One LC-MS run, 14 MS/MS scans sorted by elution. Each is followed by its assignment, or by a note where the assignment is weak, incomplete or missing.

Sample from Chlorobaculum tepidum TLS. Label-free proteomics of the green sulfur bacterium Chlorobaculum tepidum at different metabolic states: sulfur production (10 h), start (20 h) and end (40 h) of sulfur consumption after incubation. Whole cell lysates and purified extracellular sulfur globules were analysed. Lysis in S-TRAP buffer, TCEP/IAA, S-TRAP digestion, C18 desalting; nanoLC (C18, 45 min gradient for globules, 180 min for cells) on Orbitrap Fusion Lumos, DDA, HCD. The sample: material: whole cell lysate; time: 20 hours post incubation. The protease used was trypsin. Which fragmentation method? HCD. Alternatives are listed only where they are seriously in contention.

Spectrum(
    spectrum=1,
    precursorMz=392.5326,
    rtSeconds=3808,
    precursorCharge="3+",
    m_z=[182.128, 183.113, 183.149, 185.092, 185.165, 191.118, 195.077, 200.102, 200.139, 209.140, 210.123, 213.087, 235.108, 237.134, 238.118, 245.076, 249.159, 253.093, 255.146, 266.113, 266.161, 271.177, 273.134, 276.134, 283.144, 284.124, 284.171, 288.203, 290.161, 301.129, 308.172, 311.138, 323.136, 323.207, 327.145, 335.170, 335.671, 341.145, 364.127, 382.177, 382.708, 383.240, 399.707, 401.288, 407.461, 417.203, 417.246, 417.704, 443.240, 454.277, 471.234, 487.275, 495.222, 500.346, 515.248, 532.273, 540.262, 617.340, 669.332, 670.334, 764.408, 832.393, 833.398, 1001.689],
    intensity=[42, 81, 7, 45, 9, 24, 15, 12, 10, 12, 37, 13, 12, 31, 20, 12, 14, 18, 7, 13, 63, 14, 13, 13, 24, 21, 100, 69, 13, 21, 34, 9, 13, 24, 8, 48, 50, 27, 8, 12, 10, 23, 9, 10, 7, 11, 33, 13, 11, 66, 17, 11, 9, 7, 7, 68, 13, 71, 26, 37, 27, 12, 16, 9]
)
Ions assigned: 185.092 = a(2), 195.077 = b(2)-18, 200.102 = int AGA, 213.087 = b(2), 266.113 = b(3)-18, 266.161 = y(2)-18, 276.134 = int GAF, 284.124 = b(3), 284.171 = y(2), 308.172 = int AVH, 323.136 = b(4)-18, 341.145 = b(4), 382.177 = int AFY, 382.708 = y(6)^2+, 383.240 = y(3), 454.277 = y(4), 471.234 = int YAVH, 515.248 = b(10)^2+, 617.340 = y(5), 764.408 = y(6)
Ranked matches:
1. (-18.01)-ETAGAFYAVHK: 60%
Precursor neutral mass: 1174.576 Da

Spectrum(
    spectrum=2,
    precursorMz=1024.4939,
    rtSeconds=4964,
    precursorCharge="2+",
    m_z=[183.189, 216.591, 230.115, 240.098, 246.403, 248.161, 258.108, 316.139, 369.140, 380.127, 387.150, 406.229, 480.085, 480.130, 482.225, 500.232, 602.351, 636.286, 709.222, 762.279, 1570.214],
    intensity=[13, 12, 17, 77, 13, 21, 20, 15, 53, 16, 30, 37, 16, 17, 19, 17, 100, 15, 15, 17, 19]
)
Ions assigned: 230.115 = a(2), 240.098 = b(2)-18, 248.161 = y(2), 258.108 = b(2), 369.140 = b(3)-18, 387.150 = b(3), 406.229 = y(4), 482.225 = b(4)-18, 500.232 = b(4), 602.351 = y(6)
Ranked matches:
1. EQEIAYAM(+15.99)EHNIPVSATK as its M+1 isotope: 90%
Mods: oxidation on M8 | Precursor neutral mass: 2046.973 Da (M+1 peak) | Order not shown by the fragments: E1-Q2, A5-I12, P13-V14, S15-A16, T17-K18

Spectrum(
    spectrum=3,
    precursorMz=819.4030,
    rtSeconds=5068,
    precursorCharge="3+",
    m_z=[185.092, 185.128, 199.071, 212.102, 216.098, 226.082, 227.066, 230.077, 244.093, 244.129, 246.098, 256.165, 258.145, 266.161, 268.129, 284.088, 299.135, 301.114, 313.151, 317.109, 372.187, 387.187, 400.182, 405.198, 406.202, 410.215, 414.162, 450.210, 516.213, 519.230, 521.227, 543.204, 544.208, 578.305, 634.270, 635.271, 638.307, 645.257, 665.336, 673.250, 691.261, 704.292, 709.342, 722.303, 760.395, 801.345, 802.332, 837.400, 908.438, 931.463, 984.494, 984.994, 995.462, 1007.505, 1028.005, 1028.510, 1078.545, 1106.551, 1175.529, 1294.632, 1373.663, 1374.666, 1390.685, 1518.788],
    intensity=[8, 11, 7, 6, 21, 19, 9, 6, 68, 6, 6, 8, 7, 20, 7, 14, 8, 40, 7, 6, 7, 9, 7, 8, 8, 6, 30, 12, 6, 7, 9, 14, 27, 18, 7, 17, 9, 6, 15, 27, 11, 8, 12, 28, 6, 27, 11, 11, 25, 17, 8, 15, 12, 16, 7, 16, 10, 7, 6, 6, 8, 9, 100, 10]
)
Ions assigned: 185.092 = int SP, 212.102 = int PN, 216.098 = a(2), 226.082 = b(2)-18, 227.066 = b(2)-17, 244.093 = b(2), 244.129 = int GVS, 266.161 = int HK, 284.088 = b(3)-17, 301.114 = b(3), 313.151 = int PNT, 372.187 = a(4), 400.182 = b(4), 410.215 = int GSHK, 450.210 = int PAGSH, 578.305 = int PAGSHK, 638.307 = y(4), 709.342 = y(5), 837.400 = y(6), 908.438 = y(7), 984.494 = y(18)^2+, 984.994 = y(18)^2+ iso1, 1007.505 = y(8), 1028.005 = y(19)^2+, 1028.510 = y(19)^2+ iso1, 1078.545 = y(9), 1373.663 = y(12)-17, 1374.666 = y(12)-17 iso1, 1390.685 = y(12), 1518.788 = y(13)
Ranked matches:
1. NEGVSPAGSHKPNTAVAQAWYNR as its M+2 isotope: 99%
Mods: none | Precursor neutral mass: 2455.187 Da (M+2 peak) | Order not shown by the fragments: N1-E2, P6-H10, P12-T14, W20-R23

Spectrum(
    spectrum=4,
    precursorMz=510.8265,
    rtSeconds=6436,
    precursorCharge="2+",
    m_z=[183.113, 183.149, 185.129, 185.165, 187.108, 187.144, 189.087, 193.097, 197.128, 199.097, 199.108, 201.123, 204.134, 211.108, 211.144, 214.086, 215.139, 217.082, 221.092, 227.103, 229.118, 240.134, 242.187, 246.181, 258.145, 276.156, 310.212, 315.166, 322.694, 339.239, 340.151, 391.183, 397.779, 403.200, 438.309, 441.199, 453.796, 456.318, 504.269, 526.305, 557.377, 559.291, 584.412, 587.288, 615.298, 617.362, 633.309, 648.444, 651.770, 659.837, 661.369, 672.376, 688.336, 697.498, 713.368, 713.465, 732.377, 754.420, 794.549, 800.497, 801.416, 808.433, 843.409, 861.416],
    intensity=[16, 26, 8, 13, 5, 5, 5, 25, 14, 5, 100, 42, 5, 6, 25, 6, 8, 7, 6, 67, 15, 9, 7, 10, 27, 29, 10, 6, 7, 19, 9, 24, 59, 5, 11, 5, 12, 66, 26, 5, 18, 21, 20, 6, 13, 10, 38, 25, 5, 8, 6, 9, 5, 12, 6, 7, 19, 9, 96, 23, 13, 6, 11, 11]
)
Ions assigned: 199.108 = a(2), 227.103 = b(2), 246.181 = y(2), 310.212 = int PLV, 322.694 = b(6)-18^2+, 339.239 = int PLK, 397.779 = y(7)^2+, 438.309 = y(4)-18, 456.318 = y(4), 584.412 = y(5), 648.444 = int PLKPLV, 697.498 = y(6), 794.549 = y(7)
Ranked matches:
1. PEPLKPLVK: 99%
Mods: none | Precursor neutral mass: 1019.638 Da | Order not shown by the fragments: P1-E2, P6-L7, V8-K9

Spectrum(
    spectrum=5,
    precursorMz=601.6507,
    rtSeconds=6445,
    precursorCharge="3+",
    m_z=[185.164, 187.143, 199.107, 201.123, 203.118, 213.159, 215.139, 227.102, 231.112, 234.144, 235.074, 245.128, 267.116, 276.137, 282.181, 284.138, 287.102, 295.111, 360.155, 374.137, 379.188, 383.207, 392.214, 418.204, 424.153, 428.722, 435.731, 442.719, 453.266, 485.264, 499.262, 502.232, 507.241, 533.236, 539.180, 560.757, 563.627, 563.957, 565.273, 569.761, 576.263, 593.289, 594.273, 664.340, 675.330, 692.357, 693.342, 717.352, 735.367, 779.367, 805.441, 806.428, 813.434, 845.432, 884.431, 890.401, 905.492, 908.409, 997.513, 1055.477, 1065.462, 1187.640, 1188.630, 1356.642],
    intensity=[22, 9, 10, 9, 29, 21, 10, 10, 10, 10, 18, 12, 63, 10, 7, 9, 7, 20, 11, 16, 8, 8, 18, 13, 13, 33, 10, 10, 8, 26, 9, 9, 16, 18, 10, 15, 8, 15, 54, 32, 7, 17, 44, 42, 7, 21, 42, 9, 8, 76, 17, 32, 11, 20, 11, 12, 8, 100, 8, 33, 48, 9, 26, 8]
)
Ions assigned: 234.144 = y(2), 392.214 = y(4), 499.262 = b(8)^2+, 507.241 = y(5), 563.957 = y(15)^3+, 576.263 = y(6)-18, 594.273 = y(6), 675.330 = y(7)-18, 693.342 = y(7), 806.428 = y(8), 813.434 = y(15)-64^2+, 845.432 = y(15)^2+, 905.492 = y(9), 997.513 = b(8), 1188.630 = y(11)
Ranked matches:
1. IPEM(+15.99)KPWVIVSN(+0.98)GTSK: 95%
Mods: oxidation on M4 and deamidation on N12 | Precursor neutral mass: 1801.930 Da | Order not shown by the fragments: P2-K5, P6-W7, G13-T14, S15-K16

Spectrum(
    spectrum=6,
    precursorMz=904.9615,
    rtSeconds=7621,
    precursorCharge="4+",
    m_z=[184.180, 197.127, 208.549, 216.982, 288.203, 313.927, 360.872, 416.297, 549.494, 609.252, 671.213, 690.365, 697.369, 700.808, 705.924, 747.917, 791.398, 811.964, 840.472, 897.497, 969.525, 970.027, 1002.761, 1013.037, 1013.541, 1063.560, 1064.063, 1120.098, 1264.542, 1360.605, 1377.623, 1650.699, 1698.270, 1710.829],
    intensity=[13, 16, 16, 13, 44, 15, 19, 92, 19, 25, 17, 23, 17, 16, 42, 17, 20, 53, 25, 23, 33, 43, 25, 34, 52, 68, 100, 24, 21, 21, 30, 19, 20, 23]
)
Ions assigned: 416.297 = y(3), 609.252 = b(5), 705.924 = y(12)^2+, 811.964 = y(14)^2+, 897.497 = y(16)^2+, 969.525 = y(18)^2+, 970.027 = y(18)^2+ iso1, 1013.037 = y(19)^2+, 1013.541 = y(19)^2+ iso1, 1063.560 = y(20)^2+, 1064.063 = y(20)^2+ iso1, 1120.098 = y(21)^2+, 1264.542 = b(13), 1360.605 = b(14)-17, 1377.623 = b(14)
Ranked matches:
1. KYSDDPASATNGGLITSGSGNPDLEVATLRPDLRK as its M+1 isotope: 90%
Mods: none | Precursor neutral mass: 3615.817 Da (M+1 peak) | Order not shown by the fragments: K1-D5, P6-G13, G18-S19, G20-N21, P22-D23, L24-D32, L33-K35

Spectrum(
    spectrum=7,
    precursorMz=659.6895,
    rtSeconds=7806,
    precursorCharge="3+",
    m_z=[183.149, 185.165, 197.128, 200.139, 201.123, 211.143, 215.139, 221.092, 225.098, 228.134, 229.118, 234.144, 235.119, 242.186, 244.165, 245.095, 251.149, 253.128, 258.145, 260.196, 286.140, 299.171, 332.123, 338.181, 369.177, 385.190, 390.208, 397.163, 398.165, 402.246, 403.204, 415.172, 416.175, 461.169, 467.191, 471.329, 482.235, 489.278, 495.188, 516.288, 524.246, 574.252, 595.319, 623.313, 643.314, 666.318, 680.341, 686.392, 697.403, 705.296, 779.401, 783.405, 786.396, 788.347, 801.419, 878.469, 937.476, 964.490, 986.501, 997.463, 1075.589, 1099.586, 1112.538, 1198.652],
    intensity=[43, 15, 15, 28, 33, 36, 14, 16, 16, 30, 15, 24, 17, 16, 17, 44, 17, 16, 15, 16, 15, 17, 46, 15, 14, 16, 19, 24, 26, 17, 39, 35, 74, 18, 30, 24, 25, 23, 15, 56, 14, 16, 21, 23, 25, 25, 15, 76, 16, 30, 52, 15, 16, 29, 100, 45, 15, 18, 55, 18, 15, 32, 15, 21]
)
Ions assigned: 286.140 = int VDA, 299.171 = int LGQ, 338.181 = int SHL, 385.190 = y(3)-18, 390.208 = b(8)^2+, 403.204 = y(3), 516.288 = y(4), 666.318 = b(7), 686.392 = y(6), 779.401 = b(8), 801.419 = y(7), 878.469 = b(9), 986.501 = y(9), 1099.586 = y(10), 1198.652 = y(11)
Ranked matches:
1. VGVDASHLVLGQN(+0.98)GILNNR: 90%
Mods: deamidation on N13 | Precursor neutral mass: 1976.047 Da | Order not shown by the fragments: V1-H7, G11-Q12, G14-I15, N17-R19

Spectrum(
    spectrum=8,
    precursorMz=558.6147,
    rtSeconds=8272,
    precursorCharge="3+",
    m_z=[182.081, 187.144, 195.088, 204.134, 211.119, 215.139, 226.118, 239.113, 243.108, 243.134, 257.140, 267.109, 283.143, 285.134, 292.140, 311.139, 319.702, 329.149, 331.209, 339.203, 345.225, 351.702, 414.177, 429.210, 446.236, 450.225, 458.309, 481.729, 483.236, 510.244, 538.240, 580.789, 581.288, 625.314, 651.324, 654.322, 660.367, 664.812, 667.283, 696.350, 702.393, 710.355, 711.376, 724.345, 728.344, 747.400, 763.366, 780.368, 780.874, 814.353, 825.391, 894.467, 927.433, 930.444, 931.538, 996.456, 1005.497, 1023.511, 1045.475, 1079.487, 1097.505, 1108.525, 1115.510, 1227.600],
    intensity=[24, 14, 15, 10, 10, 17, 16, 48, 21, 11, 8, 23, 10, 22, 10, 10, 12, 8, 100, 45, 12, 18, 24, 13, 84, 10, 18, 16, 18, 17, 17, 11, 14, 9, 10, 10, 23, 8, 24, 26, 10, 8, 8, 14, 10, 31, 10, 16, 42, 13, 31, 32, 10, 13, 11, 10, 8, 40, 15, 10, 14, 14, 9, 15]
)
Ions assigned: 331.209 = y(3), 414.177 = int FHE, 429.210 = y(4)-17, 446.236 = y(4), 580.789 = y(10)^2+, 581.288 = y(10)^2+ iso1, 651.324 = b(6), 654.322 = y(11)^2+, 660.367 = y(6), 747.400 = y(7), 780.368 = b(7), 780.874 = y(14)^2+, 894.467 = y(8), 927.433 = b(8), 996.456 = b(9)-18, 1005.497 = y(9)-18, 1023.511 = y(9), 1097.505 = b(10)-18, 1115.510 = b(10)
Ranked matches:
1. ID(-18.01)GVFHEFSTIDGVR: 85%
Mods: dehydration on D2 | Precursor neutral mass: 1672.822 Da | Order not shown by the fragments: D2-V4, G13-R15

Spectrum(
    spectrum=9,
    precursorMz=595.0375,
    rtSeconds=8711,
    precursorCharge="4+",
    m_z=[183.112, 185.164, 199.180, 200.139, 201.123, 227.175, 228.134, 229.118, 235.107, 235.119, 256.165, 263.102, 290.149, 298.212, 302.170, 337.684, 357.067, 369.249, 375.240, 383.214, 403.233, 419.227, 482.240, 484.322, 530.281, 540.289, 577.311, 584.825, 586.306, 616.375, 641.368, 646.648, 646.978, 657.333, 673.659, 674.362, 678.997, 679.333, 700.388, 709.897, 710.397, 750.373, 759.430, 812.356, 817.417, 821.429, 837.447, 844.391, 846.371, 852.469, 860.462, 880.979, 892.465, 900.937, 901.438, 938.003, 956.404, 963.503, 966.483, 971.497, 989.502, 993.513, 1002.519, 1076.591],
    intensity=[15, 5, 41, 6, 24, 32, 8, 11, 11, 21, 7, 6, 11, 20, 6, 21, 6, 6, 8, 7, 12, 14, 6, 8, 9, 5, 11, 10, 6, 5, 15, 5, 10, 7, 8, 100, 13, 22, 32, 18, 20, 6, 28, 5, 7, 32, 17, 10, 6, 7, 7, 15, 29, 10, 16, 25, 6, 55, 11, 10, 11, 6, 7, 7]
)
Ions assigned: 200.139 = a(2), 228.134 = b(2), 383.214 = y(3), 419.227 = y(7)^2+, 530.281 = y(4), 540.289 = y(9)^2+, 646.648 = y(16)^3+, 646.978 = y(16)^3+ iso1, 678.997 = y(17)^3+, 679.333 = y(11)^2+, 700.388 = y(6), 837.447 = y(7), 844.391 = y(14)^2+, 900.937 = y(15)^2+, 901.438 = y(15)^2+ iso1, 966.483 = y(8)
Ranked matches:
1. INDPHLNDTYDIEHGLFHAR: 99%
Mods: none | Precursor neutral mass: 2376.121 Da | Order not shown by the fragments: I1-N2, N7-T9, Y10-D11, G15-L16, H18-R20

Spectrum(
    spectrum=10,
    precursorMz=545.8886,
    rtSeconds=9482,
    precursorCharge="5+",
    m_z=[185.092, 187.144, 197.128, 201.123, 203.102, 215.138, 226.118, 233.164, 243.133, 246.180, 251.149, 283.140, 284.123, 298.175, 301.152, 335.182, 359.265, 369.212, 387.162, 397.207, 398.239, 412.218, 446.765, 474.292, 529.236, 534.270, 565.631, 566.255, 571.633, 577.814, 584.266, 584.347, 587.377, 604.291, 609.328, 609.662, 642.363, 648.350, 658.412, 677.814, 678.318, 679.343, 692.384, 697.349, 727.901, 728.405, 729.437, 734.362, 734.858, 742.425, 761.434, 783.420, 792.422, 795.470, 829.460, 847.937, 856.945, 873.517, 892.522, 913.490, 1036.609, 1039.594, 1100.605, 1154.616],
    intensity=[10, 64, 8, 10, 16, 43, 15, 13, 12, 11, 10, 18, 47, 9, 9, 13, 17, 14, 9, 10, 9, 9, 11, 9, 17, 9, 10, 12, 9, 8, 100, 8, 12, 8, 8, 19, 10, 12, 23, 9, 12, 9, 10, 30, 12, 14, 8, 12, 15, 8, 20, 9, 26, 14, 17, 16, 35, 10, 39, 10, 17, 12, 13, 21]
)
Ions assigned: 185.092 = int TT-18, 187.144 = int IT-28, 197.128 = int IT-18, 203.102 = int TT, 215.138 = int IT, 226.118 = b(5)-18^2+, 243.133 = int LE, 246.180 = y(2), 283.140 = b(3)-18, 284.123 = b(3)-17, 298.175 = y(8)^3+, 301.152 = b(3), 359.265 = y(3), 397.207 = int PADI, 398.239 = y(7)^2+, 412.218 = int DKPA, 446.765 = y(8)^2+, 474.292 = y(4), 534.270 = int PHAID, 566.255 = b(6)-18, 571.633 = y(15)^3+, 577.814 = y(10)^2+, 584.266 = b(6), 587.377 = y(5), 609.328 = y(16)^3+, 609.662 = y(16)^3+ iso1, 658.412 = y(6), 679.343 = b(7)-18, 692.384 = y(12)^2+, 697.349 = b(7), 727.901 = y(13)^2+, 728.405 = y(13)^2+ iso1, 783.420 = y(14)-18^2+, 792.422 = y(14)^2+, 795.470 = y(7), 847.937 = y(15)-18^2+, 856.945 = y(15)^2+, 892.522 = y(8), 913.490 = y(16)^2+, 1039.594 = y(9), 1154.616 = y(10)
Ranked matches:
1. GDKPADITTLEEATKDFPHAIDLVK as its M+1 isotope: 99%
Mods: none | Precursor neutral mass: 2724.407 Da (M+1 peak) | Order not shown by the fragments: G1-K3, P4-D6, T14-K15, V24-K25

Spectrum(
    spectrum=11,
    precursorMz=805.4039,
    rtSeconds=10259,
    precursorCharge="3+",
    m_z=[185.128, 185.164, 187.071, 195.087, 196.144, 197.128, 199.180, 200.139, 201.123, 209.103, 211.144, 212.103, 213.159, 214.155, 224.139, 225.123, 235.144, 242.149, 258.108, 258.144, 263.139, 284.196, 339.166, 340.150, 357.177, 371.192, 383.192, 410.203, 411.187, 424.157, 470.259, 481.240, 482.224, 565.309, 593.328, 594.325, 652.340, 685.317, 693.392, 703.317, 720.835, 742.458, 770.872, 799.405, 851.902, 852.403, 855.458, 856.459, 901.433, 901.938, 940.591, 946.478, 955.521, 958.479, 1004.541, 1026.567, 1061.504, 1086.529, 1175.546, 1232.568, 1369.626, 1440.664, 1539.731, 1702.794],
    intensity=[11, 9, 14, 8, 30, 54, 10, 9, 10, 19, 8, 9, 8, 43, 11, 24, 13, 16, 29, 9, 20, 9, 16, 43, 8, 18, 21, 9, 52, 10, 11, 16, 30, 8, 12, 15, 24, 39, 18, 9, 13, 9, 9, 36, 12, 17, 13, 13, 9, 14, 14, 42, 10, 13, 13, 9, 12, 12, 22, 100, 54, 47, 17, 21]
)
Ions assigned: 185.128 = int AL, 185.164 = int LV-28, 187.071 = int DA, 195.087 = int HG, 209.103 = int AH, 213.159 = int LV, 214.155 = a(2), 224.139 = b(2)-18, 225.123 = b(2)-17, 235.144 = int VY-28, 242.149 = b(2), 258.108 = int DAA, 263.139 = int VY, 284.196 = int ALV, 339.166 = b(3)-18, 340.150 = b(3)-17, 357.177 = b(3), 371.192 = int LDAA, 410.203 = b(4)-18, 411.187 = b(4)-17, 424.157 = int HGND, 481.240 = b(5)-18, 482.224 = b(5)-17, 565.309 = y(5), 594.325 = b(6)-18, 652.340 = y(6), 685.317 = y(12)^2+, 693.392 = b(7)-18, 720.835 = y(13)^2+, 799.405 = y(7), 851.902 = y(15)^2+, 852.403 = y(15)^2+ iso1, 856.459 = b(8)-18, 901.433 = y(16)^2+, 901.938 = y(16)^2+ iso1, 946.478 = y(8), 955.521 = b(9)-18, 1026.567 = b(10)-18, 1061.504 = y(9), 1086.529 = y(20)^2+, 1175.546 = y(10), 1232.568 = y(11), 1369.626 = y(12), 1440.664 = y(13), 1539.731 = y(14), 1702.794 = y(15)
Ranked matches:
1. QLDAALVYVAHGNDFFSSGVFR as its M+1 isotope: 99%
Mods: none | Precursor neutral mass: 2413.190 Da (M+1 peak) | Order not shown by the fragments: Q1-L2, A4-L6, S18-R22

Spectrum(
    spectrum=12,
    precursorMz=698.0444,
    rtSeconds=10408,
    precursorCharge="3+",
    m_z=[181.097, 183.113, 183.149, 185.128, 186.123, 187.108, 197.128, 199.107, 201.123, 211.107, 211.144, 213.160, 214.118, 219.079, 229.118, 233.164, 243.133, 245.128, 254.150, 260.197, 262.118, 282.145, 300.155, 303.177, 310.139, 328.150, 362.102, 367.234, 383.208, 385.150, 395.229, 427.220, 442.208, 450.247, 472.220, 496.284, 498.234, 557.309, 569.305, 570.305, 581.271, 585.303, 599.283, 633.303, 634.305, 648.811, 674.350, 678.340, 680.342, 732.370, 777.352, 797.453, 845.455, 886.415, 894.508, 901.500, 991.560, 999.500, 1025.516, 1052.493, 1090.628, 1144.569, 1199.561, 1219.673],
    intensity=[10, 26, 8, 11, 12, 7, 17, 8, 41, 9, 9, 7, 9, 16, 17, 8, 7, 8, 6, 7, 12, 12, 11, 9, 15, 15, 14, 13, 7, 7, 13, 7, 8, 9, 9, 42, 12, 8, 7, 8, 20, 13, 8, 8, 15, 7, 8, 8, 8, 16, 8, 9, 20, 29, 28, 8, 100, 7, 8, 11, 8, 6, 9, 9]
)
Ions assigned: 201.123 = a(2), 211.107 = b(2)-18, 229.118 = b(2), 260.197 = y(2), 282.145 = b(3)-18, 300.155 = b(3), 310.139 = int PTE-18, 328.150 = int PTE, 395.229 = b(4)-18, 427.220 = int PTEV, 472.220 = int PPNY, 496.284 = y(8)^2+, 585.303 = int PPNYL, 674.350 = b(6), 732.370 = int PPNYLF, 797.453 = y(6), 894.508 = y(7), 991.560 = y(8), 1090.628 = y(9), 1219.673 = y(10)
Ranked matches:
1. EVAIFNPTEVPPNYLFLK as its M+1 isotope: 99%
Mods: none | Precursor neutral mass: 2091.111 Da (M+1 peak) | Order not shown by the fragments: E1-V2, I4-N6, P7-T8, N13-F16, L17-K18

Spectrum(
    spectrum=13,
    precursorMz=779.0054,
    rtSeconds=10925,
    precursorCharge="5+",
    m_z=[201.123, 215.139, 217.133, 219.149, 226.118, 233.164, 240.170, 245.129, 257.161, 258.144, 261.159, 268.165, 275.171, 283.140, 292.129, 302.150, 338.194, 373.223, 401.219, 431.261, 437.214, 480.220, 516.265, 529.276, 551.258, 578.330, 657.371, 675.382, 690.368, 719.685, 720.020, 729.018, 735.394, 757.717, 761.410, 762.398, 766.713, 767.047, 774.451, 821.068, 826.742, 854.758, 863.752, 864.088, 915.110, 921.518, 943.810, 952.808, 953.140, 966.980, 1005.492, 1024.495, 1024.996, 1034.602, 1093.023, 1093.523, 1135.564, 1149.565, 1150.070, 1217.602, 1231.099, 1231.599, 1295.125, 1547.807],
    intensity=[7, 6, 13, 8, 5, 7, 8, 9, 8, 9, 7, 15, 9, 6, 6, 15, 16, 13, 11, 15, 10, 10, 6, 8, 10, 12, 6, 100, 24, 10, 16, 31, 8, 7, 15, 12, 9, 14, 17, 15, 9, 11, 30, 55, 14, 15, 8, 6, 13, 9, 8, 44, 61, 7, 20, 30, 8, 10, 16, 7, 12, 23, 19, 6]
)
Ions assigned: 201.123 = int TV, 215.139 = int IT, 217.133 = int PF-28, 226.118 = int QP, 233.164 = int LF-28, 245.129 = int PF, 257.161 = y(2)-18, 258.144 = y(2)-17, 261.159 = int LF, 268.165 = int PGL, 275.171 = y(2), 283.140 = int QPG, 292.129 = int YQ, 302.150 = int PFG, 338.194 = y(6)^2+, 401.219 = int VPFG, 431.261 = y(4), 529.276 = int PFGVQ, 578.330 = y(5), 675.382 = y(6), 690.368 = b(6), 729.018 = b(18)^3+, 766.713 = b(19)^3+, 767.047 = b(19)^3+ iso1, 774.451 = y(7), 821.068 = b(20)^3+, 863.752 = b(21)^3+, 864.088 = b(21)^3+ iso1, 915.110 = b(23)^3+, 921.518 = y(8), 952.808 = b(24)^3+, 953.140 = b(24)^3+ iso1, 966.980 = b(16)^2+, 1005.492 = b(8), 1024.495 = b(17)^2+, 1024.996 = b(17)^2+ iso1, 1034.602 = y(9), 1093.023 = b(18)^2+, 1093.523 = b(18)^2+ iso1, 1149.565 = b(19)^2+, 1150.070 = b(19)^2+ iso1, 1231.099 = b(20)^2+, 1231.599 = b(20)^2+ iso1, 1295.125 = b(21)^2+
Ranked matches:
1. RHLPADWEITVIDRDDDHIYQPGLLFVPFGVQK as its M+1 isotope: 98%
Mods: none | Precursor neutral mass: 3889.991 Da (M+1 peak) | Order not shown by the fragments: R1-D6, W7-E8, I9-D16, P22-G23, G30-V31, Q32-K33

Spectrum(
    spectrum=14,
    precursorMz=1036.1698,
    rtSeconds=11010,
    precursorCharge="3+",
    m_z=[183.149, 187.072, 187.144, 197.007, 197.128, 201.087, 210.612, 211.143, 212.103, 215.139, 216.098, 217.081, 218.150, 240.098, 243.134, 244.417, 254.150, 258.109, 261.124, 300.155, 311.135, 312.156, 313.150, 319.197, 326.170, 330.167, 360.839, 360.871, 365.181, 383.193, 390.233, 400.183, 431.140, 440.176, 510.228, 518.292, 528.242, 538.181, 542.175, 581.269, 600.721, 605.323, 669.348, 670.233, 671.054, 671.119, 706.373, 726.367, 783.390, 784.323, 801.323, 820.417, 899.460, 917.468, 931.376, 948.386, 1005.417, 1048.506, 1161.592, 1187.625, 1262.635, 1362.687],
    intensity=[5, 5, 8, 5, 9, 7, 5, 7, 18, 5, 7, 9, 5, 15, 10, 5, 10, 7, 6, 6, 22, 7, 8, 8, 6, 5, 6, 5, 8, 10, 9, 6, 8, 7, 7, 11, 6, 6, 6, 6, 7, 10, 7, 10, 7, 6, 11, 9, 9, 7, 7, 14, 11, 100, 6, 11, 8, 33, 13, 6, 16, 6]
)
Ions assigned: 183.149 = int PL-28, 187.072 = int EG, 187.144 = int LT-28, 197.128 = int LT-18, 201.087 = int AE, 211.143 = int PL, 212.103 = int PN, 215.139 = int LT, 216.098 = int NT, 217.081 = int SE, 218.150 = y(2), 240.098 = b(2)-18, 243.134 = int EI, 258.109 = b(2), 300.155 = int IEG, 311.135 = b(3)-18, 312.156 = int LSE-18, 313.150 = int PNT, 319.197 = y(3), 330.167 = int LSE, 390.233 = y(4), 400.183 = int PNTS, 431.140 = int AEDD, 440.176 = b(4)-18, 518.292 = y(6), 528.242 = int PNTSGA, 605.323 = y(7), 669.348 = int PLSEIE, 670.233 = b(6)-18, 706.373 = y(8), 801.323 = b(7), 820.417 = y(9), 899.460 = y(10)-18, 917.468 = y(10), 931.376 = b(8)-17, 948.386 = b(8), 1005.417 = b(9), 1048.506 = y(11), 1161.592 = y(12), 1262.635 = y(13)
Ranked matches:
1. EQAEDDLFGPLSEIEGLTLMPNTSGAATAK as its M+1 isotope: 99%
Mods: none | Precursor neutral mass: 3105.488 Da (M+1 peak) | Order not shown by the fragments: E1-Q2, A3-L7, P10-L17, G25-A26, A29-K30